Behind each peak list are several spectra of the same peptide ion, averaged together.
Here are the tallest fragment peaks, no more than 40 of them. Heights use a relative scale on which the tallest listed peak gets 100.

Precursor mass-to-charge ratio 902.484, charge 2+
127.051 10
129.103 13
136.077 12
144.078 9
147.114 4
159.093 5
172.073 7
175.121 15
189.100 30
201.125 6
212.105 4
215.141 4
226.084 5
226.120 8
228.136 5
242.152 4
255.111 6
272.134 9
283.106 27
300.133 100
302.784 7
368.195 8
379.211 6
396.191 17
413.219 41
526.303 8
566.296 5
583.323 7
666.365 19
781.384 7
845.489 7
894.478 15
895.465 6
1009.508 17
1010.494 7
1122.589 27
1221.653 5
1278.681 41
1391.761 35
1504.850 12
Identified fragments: y1 +R (175.121) | y3 +FG (379.211) | y6 +STV (666.365) | y7 +D (781.384) | y8 +I (894.478) | y9 +D (1009.508) | y10 +L (1122.589) | y11 +V (1221.653) | y12 +G (1278.681) | y13 +I (1391.761) | y14 +I (1504.850) | b1 +(cam)-N (172.073) | b2 +Q (300.133) | b3 +I (413.219) | b4 +I (526.303) | b5 +G (583.323) | b2-NH3 (283.106) | b3-NH3 (396.191) | b5-NH3 (566.296) | a1 (144.078) | a2 (272.134) | int. TV (201.125) | int. QI (242.152)
Best candidate: (cam)-NQIIGVLDIDSTVFGR, 0.99
Matched intensity: 76% | Bonds covered: 12 of 15 | Source protein: Free methionine-R-sulfoxide reductase (msrC, P76270) | Order not shown by the fragments: S11-V13, F14-G15

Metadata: The sample comes from Escherichia coli. Fragmentation method: HCD.